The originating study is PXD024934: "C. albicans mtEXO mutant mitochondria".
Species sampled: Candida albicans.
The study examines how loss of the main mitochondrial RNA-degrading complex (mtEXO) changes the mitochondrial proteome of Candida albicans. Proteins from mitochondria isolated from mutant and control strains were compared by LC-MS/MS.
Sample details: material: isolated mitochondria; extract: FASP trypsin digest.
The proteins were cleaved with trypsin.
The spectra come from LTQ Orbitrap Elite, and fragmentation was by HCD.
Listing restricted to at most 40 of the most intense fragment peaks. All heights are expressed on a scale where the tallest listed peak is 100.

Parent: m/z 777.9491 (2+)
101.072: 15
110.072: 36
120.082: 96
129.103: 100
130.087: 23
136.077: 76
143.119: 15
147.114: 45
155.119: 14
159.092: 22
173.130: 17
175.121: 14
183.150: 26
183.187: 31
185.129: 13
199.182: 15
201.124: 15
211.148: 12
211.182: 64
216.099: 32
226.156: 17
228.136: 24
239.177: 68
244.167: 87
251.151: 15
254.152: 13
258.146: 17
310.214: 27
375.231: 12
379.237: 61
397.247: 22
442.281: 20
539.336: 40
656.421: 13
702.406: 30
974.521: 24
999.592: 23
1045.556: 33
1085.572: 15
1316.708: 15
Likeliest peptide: KLMDVIEAANILPK - 60%
Peak labels: y1 147.11, y2 244.17, b10 1085.57, y1-H2O 129.10, y1-NH3 130.09, y2-H2O 226.16